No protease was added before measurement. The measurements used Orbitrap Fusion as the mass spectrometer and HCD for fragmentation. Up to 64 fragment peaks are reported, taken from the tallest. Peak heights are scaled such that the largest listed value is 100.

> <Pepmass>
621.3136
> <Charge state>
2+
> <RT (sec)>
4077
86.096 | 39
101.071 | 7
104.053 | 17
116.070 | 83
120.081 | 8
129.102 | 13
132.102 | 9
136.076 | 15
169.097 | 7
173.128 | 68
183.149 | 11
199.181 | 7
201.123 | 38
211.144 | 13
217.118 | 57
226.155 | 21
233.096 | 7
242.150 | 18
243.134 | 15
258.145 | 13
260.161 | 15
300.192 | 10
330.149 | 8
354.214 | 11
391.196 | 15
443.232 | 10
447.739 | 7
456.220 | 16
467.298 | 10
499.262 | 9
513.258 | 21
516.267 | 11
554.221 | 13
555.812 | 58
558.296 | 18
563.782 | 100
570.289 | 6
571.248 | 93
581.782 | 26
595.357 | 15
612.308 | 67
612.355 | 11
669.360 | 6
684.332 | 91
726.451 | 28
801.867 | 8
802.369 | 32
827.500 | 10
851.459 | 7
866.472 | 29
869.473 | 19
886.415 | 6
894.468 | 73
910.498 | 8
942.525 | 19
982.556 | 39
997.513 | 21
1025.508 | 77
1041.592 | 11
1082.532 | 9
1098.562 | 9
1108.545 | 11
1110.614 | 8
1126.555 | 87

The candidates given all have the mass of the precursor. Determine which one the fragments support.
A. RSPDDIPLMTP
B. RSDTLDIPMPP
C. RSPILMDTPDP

A, RSPDDIPLMTP.

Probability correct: 0.99
Annotated peaks:
L/I immonium: 86.10
M immonium: 104.05
y1: 116.07
int IP-28: 183.15
int IP: 211.14
y2: 217.12
int MT: 233.10
y3-18: 330.15
b7(2+): 391.20
y4-18: 443.23
b8(2+): 447.74
b4: 456.22
b9(2+): 513.26
b5-17: 554.22
y5: 558.30
b10(2+): 563.78
b5: 571.25
precursor-18(2+): 612.31
b6: 684.33
a8: 866.47
b8: 894.47
a9: 997.51
b9: 1025.51
a10: 1098.56
b10-18: 1108.55
b10: 1126.56
Apparently also in the isolation window: SLVDTPKQIQL, charge 2, m/z 621.36; its peaks: y1 132.10, b2 201.12, y2 260.16, b3 300.19, b5 516.27, y6 726.45, y7 827.50, b8 869.47, y8 942.53, b9 982.56, y9 1041.59, b10 1110.61